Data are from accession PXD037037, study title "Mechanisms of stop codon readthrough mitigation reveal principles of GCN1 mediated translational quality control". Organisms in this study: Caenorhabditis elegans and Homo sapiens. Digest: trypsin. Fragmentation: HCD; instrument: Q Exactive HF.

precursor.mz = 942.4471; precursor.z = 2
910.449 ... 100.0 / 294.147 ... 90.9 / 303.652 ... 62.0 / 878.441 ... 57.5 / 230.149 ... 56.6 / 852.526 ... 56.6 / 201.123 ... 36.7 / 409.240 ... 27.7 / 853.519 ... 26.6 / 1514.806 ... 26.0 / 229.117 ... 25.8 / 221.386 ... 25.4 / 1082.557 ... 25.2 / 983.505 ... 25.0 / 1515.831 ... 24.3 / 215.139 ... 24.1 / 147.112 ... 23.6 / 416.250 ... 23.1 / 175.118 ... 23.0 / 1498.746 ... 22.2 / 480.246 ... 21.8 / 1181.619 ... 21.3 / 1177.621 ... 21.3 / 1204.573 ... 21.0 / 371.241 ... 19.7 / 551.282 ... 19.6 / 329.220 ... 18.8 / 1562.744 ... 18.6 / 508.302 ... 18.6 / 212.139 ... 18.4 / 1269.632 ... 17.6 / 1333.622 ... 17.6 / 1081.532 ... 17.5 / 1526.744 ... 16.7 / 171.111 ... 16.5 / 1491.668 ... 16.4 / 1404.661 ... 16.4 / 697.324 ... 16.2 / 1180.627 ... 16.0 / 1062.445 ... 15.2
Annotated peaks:
| m/z | ion |
|---|---|
| 147.112 | y1 |
| 294.147 | y2 |
| 480.246 | y4 |
| 551.282 | y5 |
| 215.139 | b2 |
| 371.241 | b3 |
| 1204.573 | b10 |
| 1333.622 | b11 |
| 1404.661 | b12 |
| 1491.668 | b13 |
| 230.149 | y2-64 |
| 329.220 | y3-64 |
| 416.250 | y4-64 |
| 697.324 | b6-17 |
| 1526.744 | b14-64 |
| 910.449 | prec-64^2 |
Plausible peptides: {"TIRPMDM[Oxidation]ETIEASVM[Oxidation]K": "70%", "TIRPM[Oxidation]DMETIEASVM[Oxidation]K": "25%"}
Localization is not certain.
From protein: Pyruvate dehydrogenase E1 component subunit beta, mitochondrial (PDHB, P11177); Organism: Homo sapiens; Observed mass: 1882.880 Da